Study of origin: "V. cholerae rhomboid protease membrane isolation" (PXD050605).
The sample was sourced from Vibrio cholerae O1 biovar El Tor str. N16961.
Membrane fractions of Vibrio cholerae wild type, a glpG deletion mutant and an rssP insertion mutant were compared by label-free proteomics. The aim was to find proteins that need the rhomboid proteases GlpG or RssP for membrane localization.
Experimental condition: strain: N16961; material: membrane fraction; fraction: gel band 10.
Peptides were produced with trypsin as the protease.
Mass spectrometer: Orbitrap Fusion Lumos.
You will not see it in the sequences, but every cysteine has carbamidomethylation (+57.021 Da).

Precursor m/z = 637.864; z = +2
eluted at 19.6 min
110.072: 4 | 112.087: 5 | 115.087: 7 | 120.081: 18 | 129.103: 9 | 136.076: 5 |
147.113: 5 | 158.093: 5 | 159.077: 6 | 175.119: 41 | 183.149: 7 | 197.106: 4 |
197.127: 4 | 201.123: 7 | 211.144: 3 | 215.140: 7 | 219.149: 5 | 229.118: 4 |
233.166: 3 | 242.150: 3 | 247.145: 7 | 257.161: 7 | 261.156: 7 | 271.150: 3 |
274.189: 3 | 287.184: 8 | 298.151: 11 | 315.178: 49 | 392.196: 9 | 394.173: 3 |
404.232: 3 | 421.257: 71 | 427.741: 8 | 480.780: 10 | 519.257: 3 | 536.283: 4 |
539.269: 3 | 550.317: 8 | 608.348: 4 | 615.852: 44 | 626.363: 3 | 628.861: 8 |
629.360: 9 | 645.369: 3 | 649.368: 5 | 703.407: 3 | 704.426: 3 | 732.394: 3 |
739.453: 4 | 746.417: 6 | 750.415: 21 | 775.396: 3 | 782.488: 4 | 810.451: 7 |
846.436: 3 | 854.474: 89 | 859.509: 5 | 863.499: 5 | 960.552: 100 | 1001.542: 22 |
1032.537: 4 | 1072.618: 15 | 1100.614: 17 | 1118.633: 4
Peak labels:
- 175.119: y1 +R
- 274.189: y2 +V
- 421.257: y3 +F
- 536.283: y4 +D
- 649.368: y5 +I
- 750.415: y6 +T
- 863.499: y7 +I
- 960.552: y8 +P
- 480.780: y8++
- 159.077: b2 +TG
- 315.178: b3 +R
- 626.363: b6 +PIT
- 739.453: b7 +I
- 854.474: b8 +D
- 427.741: b8++
- 1001.542: b9 +F
- 1100.614: b10 +V
- 158.093: y1-NH3
- 257.161: y2-NH3
- 404.232: y3-NH3
- 519.257: y4-NH3
- 550.317: y9-NH3++
- 298.151: b3-NH3
- 608.348: b6-H2O
- 287.184: a3
- 1072.618: a10
- 628.861: prec-H2O++
- 183.149: internal PI-CO
- 197.127: internal IT-H2O
- 201.123: internal ID-CO
- 211.144: internal PI
- 215.140: internal IT
- 219.149: internal FV-CO
- 229.118: internal ID
- 247.145: internal FV
- 112.087: R-NH3 immonium
- 120.081: F immonium
- 629.360: prec-H2O++ isotope
Best match: TGRPITIDFVR
How sure: 99%
Molecular formula: C57H95N17O16 | Calculated mass: 1273.7143 Da | Backbone bonds with an ion: 9 of 10 | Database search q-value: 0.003 | Protein: Chromosomal replication initiator protein DnaA (dnaA, Q9KVX6) | Measured neutral mass: 1273.713 Da | Termini: one end was not made by the enzyme